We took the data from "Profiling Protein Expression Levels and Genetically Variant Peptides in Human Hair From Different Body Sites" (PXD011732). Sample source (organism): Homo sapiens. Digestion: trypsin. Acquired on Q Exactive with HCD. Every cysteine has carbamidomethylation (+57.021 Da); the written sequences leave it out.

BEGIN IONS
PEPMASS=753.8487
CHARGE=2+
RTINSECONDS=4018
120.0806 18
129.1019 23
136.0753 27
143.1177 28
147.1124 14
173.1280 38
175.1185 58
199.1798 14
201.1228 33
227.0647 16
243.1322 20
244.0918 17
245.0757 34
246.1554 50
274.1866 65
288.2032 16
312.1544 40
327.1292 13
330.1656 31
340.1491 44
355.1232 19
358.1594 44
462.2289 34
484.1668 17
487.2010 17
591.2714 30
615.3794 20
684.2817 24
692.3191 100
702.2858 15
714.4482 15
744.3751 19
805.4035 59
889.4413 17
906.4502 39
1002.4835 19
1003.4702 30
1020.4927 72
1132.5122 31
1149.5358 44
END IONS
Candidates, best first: {"(+42.01)-DSLENTLTESEAR": "85%"}
Modified residues: acetylation on the N-terminus
Chemical formula: C60H99N17O28
Error: -1.1 ppm
Backbone bonds with an ion: 10 of 12
Residues whose order the peaks leave open: D1-S2, S10-E11
Fragment matches: y1 = 175.12, y2 = 246.16, y4 = 462.23, y5 = 591.27, y6 = 692.32, y7 = 805.40, y8 = 906.45, y9 = 1020.49, y10 = 1149.54, b2 = 245.08, b3 = 358.16, b4 = 487.20, b6 = 702.29, y9-H2O = 1002.48, y9-NH3 = 1003.47, b2-H2O = 227.06, b3-H2O = 340.15, b6-H2O = 684.28, a3 = 330.17, internal-SL-CO = 173.13, internal-SL = 201.12, internal-LE = 243.13, internal-EN = 244.09